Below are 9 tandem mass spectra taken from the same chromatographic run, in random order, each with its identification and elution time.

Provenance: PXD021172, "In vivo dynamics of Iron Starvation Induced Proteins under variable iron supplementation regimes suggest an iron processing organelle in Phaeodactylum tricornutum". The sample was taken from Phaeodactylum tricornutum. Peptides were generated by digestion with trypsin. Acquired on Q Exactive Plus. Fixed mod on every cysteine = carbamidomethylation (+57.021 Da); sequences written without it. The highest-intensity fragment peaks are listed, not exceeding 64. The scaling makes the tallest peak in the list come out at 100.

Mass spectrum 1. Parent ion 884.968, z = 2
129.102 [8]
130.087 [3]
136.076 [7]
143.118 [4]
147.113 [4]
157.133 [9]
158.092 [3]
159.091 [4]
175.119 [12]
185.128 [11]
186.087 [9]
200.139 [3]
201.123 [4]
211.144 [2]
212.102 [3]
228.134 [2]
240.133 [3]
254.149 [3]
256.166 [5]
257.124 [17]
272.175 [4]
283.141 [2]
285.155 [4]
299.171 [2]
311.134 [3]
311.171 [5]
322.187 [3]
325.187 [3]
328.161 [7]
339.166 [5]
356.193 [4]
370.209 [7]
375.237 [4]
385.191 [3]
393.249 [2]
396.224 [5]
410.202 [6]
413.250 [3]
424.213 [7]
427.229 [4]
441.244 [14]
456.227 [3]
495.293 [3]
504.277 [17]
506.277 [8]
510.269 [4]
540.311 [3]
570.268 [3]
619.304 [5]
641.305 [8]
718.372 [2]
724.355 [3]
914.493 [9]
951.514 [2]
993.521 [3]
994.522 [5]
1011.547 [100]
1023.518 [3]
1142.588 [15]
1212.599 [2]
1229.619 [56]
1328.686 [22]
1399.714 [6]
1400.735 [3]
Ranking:
1. AIANAVSMPPVVDESLR [0.99]
Marked peaks: 157.133 = a2, 158.092 = y1-NH3, 175.119 = y1, 185.128 = b2, 186.087 = int AN, 201.123 = int SL, 256.166 = b3, 257.124 = int ANA, 285.155 = int NAV, 299.171 = int IAN, 356.193 = int ANAV, 370.209 = b4, 375.237 = y3, 393.249 = int PPVV, 413.250 = a5, 441.244 = b5, 504.277 = y4, 506.277 = y9^2, 540.311 = b6, 619.304 = y5, 718.372 = y6, 914.493 = y8, 994.522 = y9-NH3, 1011.547 = y9, 1142.588 = y10, 1212.599 = y11-NH3, 1229.619 = y11, 1328.686 = y12, 1399.714 = y13
Recorded at 57.4 min

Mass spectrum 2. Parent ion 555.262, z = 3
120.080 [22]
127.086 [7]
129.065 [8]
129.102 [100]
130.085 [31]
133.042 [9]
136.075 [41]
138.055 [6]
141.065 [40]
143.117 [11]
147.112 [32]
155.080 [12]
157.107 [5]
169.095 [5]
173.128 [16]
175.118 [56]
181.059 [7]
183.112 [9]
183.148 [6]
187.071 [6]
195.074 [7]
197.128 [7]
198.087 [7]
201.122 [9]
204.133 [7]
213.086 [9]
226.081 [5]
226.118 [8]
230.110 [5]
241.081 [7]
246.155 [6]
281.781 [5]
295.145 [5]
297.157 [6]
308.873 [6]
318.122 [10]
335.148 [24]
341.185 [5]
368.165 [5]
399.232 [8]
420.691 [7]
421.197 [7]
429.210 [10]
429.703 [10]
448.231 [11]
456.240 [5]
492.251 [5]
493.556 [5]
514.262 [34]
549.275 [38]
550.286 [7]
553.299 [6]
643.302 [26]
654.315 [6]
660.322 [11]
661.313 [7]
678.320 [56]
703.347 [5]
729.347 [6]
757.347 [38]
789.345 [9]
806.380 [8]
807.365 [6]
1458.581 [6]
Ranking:
1. RLEDENTQETICR [0.99]
Marked peaks: 127.086 = b2-NH3^2, 133.042 = imm C(cam), 157.107 = y1-H2O, 175.118 = y1, 318.122 = y2-NH3, 335.148 = y2, 399.232 = b3, 420.691 = b7-H2O^2, 421.197 = b7-H2O^2+i, 429.703 = b7^2, 448.231 = y3, 514.262 = b4, 549.275 = y4, 643.302 = b5, 678.320 = y5, 729.347 = a6, 757.347 = b6, 789.345 = y6-NH3, 806.380 = y6
Recorded at 18.5 min

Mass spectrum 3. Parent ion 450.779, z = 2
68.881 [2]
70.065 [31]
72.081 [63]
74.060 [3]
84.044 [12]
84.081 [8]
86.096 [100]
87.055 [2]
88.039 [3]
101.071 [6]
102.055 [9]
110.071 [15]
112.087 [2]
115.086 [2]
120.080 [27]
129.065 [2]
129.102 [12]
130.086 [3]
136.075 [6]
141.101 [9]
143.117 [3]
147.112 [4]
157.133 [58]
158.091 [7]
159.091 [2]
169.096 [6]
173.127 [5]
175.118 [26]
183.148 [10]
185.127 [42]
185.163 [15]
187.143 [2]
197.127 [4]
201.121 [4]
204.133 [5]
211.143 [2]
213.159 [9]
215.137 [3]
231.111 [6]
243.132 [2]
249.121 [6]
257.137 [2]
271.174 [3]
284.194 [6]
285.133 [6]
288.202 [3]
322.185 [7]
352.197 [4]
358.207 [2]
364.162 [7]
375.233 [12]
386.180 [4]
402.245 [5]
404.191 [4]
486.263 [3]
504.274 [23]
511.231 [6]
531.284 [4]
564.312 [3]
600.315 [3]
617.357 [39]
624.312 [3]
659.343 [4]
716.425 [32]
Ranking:
1. ALVLESLR [0.99]
Marked peaks: 72.081 = imm V, 84.044 = imm E-H2O, 86.096 = imm L/I, 102.055 = imm E, 112.087 = imm R-NH3, 157.133 = a2, 158.091 = y1-NH3, 173.127 = int SL-CO, 175.118 = y1, 185.127 = b2, 185.163 = int LV-CO, 201.121 = int SL, 213.159 = int LV, 215.137 = int LE-CO, 243.132 = int LE, 271.174 = y2-NH3, 284.194 = b3, 288.202 = y2, 358.207 = y3-NH3, 375.233 = y3, 486.263 = y4-H2O, 504.274 = y4, 617.357 = y5, 716.425 = y6
Recorded at 43.4 min

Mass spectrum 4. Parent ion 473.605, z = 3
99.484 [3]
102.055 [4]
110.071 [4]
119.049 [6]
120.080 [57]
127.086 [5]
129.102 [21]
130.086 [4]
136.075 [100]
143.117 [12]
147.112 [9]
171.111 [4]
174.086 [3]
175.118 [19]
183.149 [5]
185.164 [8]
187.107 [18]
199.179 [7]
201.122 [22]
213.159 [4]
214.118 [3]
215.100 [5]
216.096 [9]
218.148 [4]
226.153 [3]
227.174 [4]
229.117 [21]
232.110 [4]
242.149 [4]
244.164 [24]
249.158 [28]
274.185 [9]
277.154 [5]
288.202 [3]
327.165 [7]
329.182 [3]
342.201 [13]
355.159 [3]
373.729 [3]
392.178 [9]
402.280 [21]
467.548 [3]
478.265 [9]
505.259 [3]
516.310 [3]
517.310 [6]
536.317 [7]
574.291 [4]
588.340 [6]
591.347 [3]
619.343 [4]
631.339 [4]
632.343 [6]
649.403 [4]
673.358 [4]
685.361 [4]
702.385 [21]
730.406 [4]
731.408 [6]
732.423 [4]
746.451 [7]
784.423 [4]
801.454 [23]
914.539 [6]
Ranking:
1. YLDLIVNADVRK [0.99]
Marked peaks: 129.102 = y1-H2O, 130.086 = y1-NH3, 136.075 = imm Y, 147.112 = y1, 249.158 = a2, 277.154 = b2, 342.201 = int LDL, 392.178 = b3, 402.280 = y3, 505.259 = b4, 517.310 = y4, 588.340 = y5, 685.361 = y6-NH3, 702.385 = y6, 784.423 = y7-NH3, 801.454 = y7, 914.539 = y8
Recorded at 45.2 min

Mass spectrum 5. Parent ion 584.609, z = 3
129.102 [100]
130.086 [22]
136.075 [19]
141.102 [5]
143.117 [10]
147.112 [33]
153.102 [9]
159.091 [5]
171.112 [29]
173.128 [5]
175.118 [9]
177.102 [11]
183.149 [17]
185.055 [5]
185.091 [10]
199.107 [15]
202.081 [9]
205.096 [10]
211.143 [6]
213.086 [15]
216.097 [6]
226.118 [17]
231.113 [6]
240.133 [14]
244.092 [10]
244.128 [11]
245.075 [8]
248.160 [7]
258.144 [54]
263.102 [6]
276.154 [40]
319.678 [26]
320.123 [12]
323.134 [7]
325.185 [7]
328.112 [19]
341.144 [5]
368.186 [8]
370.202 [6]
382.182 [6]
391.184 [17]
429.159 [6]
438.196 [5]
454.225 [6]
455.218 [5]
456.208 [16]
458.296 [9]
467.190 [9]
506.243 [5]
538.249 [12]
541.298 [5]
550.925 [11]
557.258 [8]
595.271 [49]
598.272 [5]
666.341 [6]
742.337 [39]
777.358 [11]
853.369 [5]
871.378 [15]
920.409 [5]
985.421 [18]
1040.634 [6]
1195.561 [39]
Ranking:
1. TPDDKPINEFGFDEK [0.99]
Marked peaks: 129.102 = y1-H2O, 130.086 = y1-NH3, 147.112 = y1, 171.112 = a2, 177.102 = int FG-CO, 183.149 = int PI-CO, 185.091 = int PD-CO, 199.107 = b2, 205.096 = int FG, 211.143 = int PI, 213.086 = int PD, 216.097 = int NE-CO, 244.092 = int NE, 244.128 = int DK, 245.075 = int DE, 258.144 = y2-H2O, 263.102 = int FD, 276.154 = y2, 320.123 = int GFD, 325.185 = int PIN, 328.112 = int PDD, 391.184 = y3, 429.159 = b4, 454.225 = int PINE, 456.208 = int PDDK, 467.190 = int FGFD, 538.249 = y4, 550.925 = y14^3, 557.258 = b5, 595.271 = y5, 666.341 = int PDDKPI, 742.337 = y6, 777.358 = y13^2, 853.369 = y7-H2O, 871.378 = y7, 985.421 = y8, 1195.561 = y10
Recorded at 41.2 min

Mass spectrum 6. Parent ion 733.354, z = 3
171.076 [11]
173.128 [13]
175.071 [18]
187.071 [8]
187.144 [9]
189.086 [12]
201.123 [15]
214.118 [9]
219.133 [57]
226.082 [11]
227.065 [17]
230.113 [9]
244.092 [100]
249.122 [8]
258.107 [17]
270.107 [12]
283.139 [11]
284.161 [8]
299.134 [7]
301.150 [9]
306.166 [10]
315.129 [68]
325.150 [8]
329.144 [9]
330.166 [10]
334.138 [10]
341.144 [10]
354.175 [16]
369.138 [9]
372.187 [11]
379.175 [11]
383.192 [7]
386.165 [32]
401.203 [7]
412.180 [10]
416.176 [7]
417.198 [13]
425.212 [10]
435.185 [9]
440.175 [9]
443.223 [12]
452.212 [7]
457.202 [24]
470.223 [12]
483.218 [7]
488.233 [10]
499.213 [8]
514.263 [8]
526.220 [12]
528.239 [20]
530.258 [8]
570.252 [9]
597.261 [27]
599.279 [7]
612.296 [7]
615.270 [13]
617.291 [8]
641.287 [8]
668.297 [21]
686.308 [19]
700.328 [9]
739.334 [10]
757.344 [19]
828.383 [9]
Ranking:
1. DQAAAASAAADTISTLDAFTSSL [0.99]
Marked peaks: 171.076 = int ST-H2O, 175.071 = int SS, 187.071 = int AD, 189.086 = int ST, 201.123 = y2-H2O, 214.118 = int AAA, 219.133 = y2, 226.082 = b2-H2O, 227.065 = b2-NH3, 230.113 = int AAS, 244.092 = b2, 249.122 = int FT, 258.107 = int AAD, 301.150 = int AAAS, 306.166 = y3, 315.129 = b3, 329.144 = int AAAD, 330.166 = int DTI, 334.138 = int DAF, 369.138 = b4-NH3, 386.165 = b4, 401.203 = int ADTI, 417.198 = int DTIS, 435.185 = int DAFT, 440.175 = b5-NH3, 457.202 = b5, 528.239 = b6, 597.261 = b7-H2O, 615.270 = b7, 668.297 = b8-H2O, 686.308 = b8, 739.334 = b9-H2O, 757.344 = b9, 828.383 = b10
Recorded at 106.7 min

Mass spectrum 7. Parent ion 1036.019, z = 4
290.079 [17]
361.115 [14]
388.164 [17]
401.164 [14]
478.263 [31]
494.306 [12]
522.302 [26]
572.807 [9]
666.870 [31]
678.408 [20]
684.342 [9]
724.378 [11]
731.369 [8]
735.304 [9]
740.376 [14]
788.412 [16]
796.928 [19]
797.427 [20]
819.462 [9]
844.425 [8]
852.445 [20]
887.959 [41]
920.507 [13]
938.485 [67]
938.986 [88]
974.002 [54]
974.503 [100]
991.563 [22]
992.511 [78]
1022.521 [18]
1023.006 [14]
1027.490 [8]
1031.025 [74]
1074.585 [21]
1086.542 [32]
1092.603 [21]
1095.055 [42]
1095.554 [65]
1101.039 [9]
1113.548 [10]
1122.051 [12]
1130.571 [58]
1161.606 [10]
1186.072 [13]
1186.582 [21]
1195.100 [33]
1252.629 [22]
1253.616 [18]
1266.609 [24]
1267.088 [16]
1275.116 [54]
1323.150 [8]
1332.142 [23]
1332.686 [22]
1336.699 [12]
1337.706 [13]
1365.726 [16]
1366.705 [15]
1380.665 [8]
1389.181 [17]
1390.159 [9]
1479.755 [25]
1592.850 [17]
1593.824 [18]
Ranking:
1. LLSAHPSLTATCLNLCEAQNATAQQDAVAAGVADRFTVR [0.99]
Marked peaks: 290.079 = int CE, 361.115 = int CEA, 388.164 = int CLN, 494.306 = a5, 522.302 = b5, 572.807 = y11-H2O^2, 666.870 = y13^2, 678.408 = y5, 724.378 = y14^2, 731.369 = b14-H2O^2, 740.376 = b14^2, 788.412 = y15^2, 796.928 = b15^2, 797.427 = b15^2+i, 819.462 = b8, 852.445 = y16^2, 887.959 = y17^2, 920.507 = b9, 938.485 = y18^2, 938.986 = y18^2+i, 974.002 = y19^2, 974.503 = y19^2+i, 991.563 = b10, 1022.521 = y20-NH3^2, 1031.025 = y20^2, 1074.585 = b11-H2O, 1086.542 = y21-NH3^2, 1092.603 = b11, 1095.055 = y21^2, 1095.554 = y21^2+i, 1122.051 = y22-NH3^2, 1130.571 = y22^2, 1186.072 = y23-H2O^2, 1186.582 = y23-NH3^2, 1195.100 = y23^2, 1252.629 = b12, 1266.609 = y24-NH3^2, 1275.116 = y24^2, 1323.150 = y25-NH3^2, 1365.726 = b13, 1479.755 = b14, 1592.850 = b15
Recorded at 61.1 min

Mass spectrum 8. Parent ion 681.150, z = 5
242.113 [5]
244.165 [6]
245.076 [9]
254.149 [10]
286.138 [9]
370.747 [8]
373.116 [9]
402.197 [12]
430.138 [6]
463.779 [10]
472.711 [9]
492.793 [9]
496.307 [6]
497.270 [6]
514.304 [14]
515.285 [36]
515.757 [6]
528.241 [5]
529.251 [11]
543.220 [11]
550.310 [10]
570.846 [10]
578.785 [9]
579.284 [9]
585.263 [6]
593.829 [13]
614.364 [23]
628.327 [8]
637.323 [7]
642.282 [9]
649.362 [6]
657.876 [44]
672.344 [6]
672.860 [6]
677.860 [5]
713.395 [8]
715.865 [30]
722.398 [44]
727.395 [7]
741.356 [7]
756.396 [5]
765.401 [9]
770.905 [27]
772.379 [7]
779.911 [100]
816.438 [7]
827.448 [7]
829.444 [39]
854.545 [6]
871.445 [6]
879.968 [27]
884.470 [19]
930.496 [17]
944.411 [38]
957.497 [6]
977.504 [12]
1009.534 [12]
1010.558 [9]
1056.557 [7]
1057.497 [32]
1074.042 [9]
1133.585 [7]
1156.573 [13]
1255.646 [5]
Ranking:
1. TGDKIPCDGIVVEGTTTVDESSLTGEARPIRK [0.99]
Marked peaks: 245.076 = int DE, 286.138 = int DGI, 370.747 = y6^2, 373.116 = int PCD, 402.197 = b4, 430.138 = int PCDG, 463.779 = y8^2, 472.711 = b9^2, 497.270 = b5-H2O, 514.304 = y9^2, 515.285 = b5, 529.251 = b10^2, 543.220 = int PCDGI, 570.846 = y10^2, 578.785 = b11^2, 579.284 = b11^2+i, 614.364 = y11^2, 628.327 = b12^2, 649.362 = y12-NH3^2, 657.876 = y12^2, 713.395 = y13-H2O^2, 722.398 = y13^2, 770.905 = y14-H2O^2, 779.911 = y14^2, 829.444 = y15^2, 871.445 = y16-NH3^2, 879.968 = y16^2, 930.496 = y17^2, 944.411 = b9, 1009.534 = y19^2, 1057.497 = b10, 1074.042 = y20^2, 1156.573 = b11, 1255.646 = b12
Recorded at 42.6 min

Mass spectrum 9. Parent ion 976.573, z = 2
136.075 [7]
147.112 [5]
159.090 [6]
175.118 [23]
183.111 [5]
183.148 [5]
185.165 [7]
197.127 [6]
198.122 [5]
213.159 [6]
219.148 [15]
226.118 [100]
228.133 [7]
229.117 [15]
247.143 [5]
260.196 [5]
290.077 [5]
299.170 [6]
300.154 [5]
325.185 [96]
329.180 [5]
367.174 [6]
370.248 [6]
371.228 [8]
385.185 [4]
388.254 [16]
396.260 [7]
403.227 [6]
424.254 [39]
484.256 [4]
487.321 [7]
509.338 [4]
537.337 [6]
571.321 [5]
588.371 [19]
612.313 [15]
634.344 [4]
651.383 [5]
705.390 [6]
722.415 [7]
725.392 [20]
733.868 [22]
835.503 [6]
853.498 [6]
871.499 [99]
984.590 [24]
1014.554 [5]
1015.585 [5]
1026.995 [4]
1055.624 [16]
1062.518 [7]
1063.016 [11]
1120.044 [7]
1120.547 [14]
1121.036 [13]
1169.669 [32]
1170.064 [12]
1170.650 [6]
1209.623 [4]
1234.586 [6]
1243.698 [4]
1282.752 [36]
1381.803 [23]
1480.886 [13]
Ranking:
1. FVPQVVLNALPWTVQIK [0.99]
Marked peaks: 147.112 = y1, 159.090 = imm W, 219.148 = a2, 247.143 = b2, 260.196 = y2, 299.170 = int LNA, 325.185 = int VPQ, 329.180 = int TVQ, 367.174 = int PWT-H2O, 371.228 = y3-NH3, 385.185 = int PWT, 388.254 = y3, 424.254 = int VPQV, 484.256 = int PWTV, 487.321 = y4, 537.337 = int PQVVL, 571.321 = b5, 588.371 = y5, 612.313 = int PWTVQ, 651.383 = int PQVVLN, 725.392 = int PWTVQI, 853.498 = y15^2, 871.499 = y7, 984.590 = y8, 1055.624 = y9, 1169.669 = y10, 1282.752 = y11, 1381.803 = y12, 1480.886 = y13
Recorded at 83.3 min